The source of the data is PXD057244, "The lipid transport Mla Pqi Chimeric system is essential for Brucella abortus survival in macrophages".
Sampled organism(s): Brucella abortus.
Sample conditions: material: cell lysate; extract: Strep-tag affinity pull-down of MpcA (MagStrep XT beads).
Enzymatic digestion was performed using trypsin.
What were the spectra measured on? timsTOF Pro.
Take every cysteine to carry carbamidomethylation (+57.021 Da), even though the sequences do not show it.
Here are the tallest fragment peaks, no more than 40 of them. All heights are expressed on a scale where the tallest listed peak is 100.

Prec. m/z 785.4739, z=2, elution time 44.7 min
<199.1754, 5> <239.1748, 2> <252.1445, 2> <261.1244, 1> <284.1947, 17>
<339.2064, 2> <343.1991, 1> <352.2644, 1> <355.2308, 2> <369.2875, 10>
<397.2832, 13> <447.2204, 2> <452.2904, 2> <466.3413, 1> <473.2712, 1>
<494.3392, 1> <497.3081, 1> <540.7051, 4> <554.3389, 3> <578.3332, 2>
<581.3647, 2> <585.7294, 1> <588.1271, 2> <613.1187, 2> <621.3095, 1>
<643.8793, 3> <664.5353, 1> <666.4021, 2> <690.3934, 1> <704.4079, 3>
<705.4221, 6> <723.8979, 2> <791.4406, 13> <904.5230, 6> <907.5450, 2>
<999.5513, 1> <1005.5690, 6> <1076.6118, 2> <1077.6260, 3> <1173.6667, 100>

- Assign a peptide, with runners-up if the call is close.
  1) LGLIPATISPYVVAR (0.99)

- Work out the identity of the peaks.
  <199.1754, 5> [none] <239.1748, 2> [none] <252.1445, 2> [none] <261.1244, 1> [PY internal] <284.1947, 17> [b3]
<339.2064, 2> [none] <343.1991, 1> [none] <352.2644, 1> [none] <355.2308, 2> [none] <369.2875, 10> [a4]
<397.2832, 13> [b4] <447.2204, 2> [SPYV internal] <452.2904, 2> [none] <466.3413, 1> [a5] <473.2712, 1> [none]
<494.3392, 1> [b5] <497.3081, 1> [none] <540.7051, 4> [none] <554.3389, 3> [none] <578.3332, 2> [y11-H2O++]
<581.3647, 2> [none] <585.7294, 1> [none] <588.1271, 2> [none] <613.1187, 2> [none] <621.3095, 1> [none]
<643.8793, 3> [y12++] <664.5353, 1> [none] <666.4021, 2> [none] <690.3934, 1> [none] <704.4079, 3> [y6]
<705.4221, 6> [none] <723.8979, 2> [none] <791.4406, 13> [y7] <904.5230, 6> [y8] <907.5450, 2> [none]
<999.5513, 1> [none] <1005.5690, 6> [y9] <1076.6118, 2> [y10] <1077.6260, 3> [none] <1173.6667, 100> [y11]

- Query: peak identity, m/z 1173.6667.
  The identity of the m/z 1173.6667 peak is y11: the last 11 residues (PATISPYVVAR), charge 1+.